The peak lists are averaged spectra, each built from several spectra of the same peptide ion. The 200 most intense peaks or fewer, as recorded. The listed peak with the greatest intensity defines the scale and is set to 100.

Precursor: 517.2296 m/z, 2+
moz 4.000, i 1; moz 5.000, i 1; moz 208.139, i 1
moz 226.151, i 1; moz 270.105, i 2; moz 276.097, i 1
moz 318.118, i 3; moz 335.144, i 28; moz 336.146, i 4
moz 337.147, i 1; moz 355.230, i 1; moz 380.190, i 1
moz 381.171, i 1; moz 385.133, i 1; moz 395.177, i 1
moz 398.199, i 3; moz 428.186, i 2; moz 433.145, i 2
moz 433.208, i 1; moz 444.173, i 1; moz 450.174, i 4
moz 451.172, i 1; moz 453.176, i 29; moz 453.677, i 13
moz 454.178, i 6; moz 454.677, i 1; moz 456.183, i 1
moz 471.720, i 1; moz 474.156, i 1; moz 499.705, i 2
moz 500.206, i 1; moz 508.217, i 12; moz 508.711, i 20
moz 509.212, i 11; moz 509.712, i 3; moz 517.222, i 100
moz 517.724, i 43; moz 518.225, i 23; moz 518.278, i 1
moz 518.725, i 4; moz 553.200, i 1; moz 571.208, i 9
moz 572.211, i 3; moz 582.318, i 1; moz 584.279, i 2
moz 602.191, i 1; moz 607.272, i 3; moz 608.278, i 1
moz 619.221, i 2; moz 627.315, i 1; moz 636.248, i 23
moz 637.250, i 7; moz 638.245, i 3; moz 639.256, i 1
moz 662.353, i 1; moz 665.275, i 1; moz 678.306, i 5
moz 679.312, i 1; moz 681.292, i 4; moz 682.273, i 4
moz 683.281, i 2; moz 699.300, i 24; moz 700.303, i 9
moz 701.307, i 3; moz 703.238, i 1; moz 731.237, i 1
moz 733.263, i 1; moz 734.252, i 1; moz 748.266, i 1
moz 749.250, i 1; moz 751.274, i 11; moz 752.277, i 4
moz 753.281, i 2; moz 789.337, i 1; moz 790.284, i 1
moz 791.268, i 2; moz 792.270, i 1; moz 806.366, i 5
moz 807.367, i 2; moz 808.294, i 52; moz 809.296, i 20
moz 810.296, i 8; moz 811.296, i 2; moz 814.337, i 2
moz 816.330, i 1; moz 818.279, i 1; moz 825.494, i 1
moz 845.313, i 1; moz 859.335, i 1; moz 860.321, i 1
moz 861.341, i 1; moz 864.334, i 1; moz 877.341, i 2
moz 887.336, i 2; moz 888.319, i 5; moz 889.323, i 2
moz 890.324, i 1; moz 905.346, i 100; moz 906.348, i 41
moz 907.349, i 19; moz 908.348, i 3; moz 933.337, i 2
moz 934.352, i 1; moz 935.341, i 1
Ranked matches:
1) KPGDWDC[Carbamidomethyl]R, confident, 99%
Modifications: carbamidomethylation on C7
Calculated mass: 1032.4447 Da
Matched intensity: 93%
Bond coverage: 7 of 7
Stretches of unproven order: none
Annotated peaks:
208.139: b2-H2O
226.151: b2
270.105: int. PGD
318.118: y2-NH3
335.144: y2
336.146: y2 isotope
337.147: y2 2nd isotope
380.190: b4-H2O
381.171: b4-NH3
398.199: b4
433.145: y3-NH3
444.173: y7-H2O^2
450.174: y3
451.172: y3 isotope
453.176: y7^2
453.677: y7^2 isotope
454.178: y7^2 2nd isotope
454.677: y7^2 3rd isotope
456.183: int. PGDW
474.156: int. GDWD
508.217: precursor-H2O^2
508.711: precursor-NH3^2
509.212: precursor-NH3^2 isotope
509.712: precursor-NH3^2 2nd isotope
517.222: precursor^2
517.724: precursor^2 isotope
518.225: precursor^2 2nd isotope
518.725: precursor^2 3rd isotope
571.208: int. PGDWD
572.211: int. PGDWD isotope
584.279: b5
619.221: y4-NH3
636.248: y4
637.250: y4 isotope
638.245: y4 2nd isotope
639.256: y4 3rd isotope
681.292: b6-H2O
682.273: b6-NH3
683.281: b6-NH3 isotope
699.300: b6
700.303: b6 isotope
701.307: b6 2nd isotope
731.237: int. PGDWDC[Carbamidomethyl]
733.263: y5-H2O
734.252: y5-NH3
751.274: y5
752.277: y5 isotope
753.281: y5 2nd isotope
790.284: y6-H2O
791.268: y6-NH3
792.270: y6-NH3 isotope
808.294: y6
809.296: y6 isotope
810.296: y6 2nd isotope
811.296: y6 3rd isotope
859.335: b7
887.336: y7-H2O
888.319: y7-NH3
889.323: y7-NH3 isotope
890.324: y7-NH3 2nd isotope
905.346: y7
906.348: y7 isotope
907.349: y7 2nd isotope
908.348: y7 3rd isotope

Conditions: The sample material stems from Zea mays. The spectra were recorded with CID fragmentation.